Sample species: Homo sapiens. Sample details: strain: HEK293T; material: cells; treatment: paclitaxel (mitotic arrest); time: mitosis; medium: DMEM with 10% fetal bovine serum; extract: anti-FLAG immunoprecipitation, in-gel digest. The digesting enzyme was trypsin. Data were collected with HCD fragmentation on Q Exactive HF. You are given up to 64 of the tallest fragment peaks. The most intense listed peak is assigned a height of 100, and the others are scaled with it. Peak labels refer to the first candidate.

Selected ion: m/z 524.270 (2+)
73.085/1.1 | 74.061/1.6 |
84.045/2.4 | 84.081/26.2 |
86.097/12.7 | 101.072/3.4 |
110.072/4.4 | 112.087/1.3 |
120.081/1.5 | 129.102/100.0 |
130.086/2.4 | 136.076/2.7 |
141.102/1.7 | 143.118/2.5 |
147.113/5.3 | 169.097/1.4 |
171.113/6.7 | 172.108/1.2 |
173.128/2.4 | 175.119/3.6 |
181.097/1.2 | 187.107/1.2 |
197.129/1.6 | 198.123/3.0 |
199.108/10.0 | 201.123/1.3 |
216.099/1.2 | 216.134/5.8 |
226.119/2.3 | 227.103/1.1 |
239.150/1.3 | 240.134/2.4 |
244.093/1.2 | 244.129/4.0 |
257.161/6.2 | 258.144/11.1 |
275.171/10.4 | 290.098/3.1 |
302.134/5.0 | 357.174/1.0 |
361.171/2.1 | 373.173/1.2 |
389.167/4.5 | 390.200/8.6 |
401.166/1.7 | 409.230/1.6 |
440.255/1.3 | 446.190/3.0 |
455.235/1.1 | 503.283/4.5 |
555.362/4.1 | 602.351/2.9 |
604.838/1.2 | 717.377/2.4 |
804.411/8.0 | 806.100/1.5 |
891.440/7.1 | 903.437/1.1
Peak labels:
147.113,y1
275.171,y2
390.200,y3
503.283,y4
602.351,y5
717.377,y6
804.411,y7
891.440,y8
244.129,b2
446.190,b4
130.086,y1-NH3
257.161,y2-H2O
258.144,y2-NH3
373.173,y3-NH3
226.119,b2-H2O
129.102,a1
216.134,a2
216.099,internal DQ-CO
244.093,internal DQ
290.098,internal SSD
302.134,internal SDV
357.174,internal IDQ
389.167,internal SSDV
84.045,imm Q-NH3
84.081,imm K-NH3
86.097,imm L/I
101.072,imm Q
ID: [+57.0215]-VSSDVIDQK [fairly confident]
Calculated monoisotopic mass: 1046.5244 Da
Intensity explained: 78%
Bonds covered: 8 of 8
Protein: Eukaryotic translation initiation factor 3 subunit L (EIF3L, Q9Y262)
Position in protein: 79-87
Protein's organism: Homo sapiens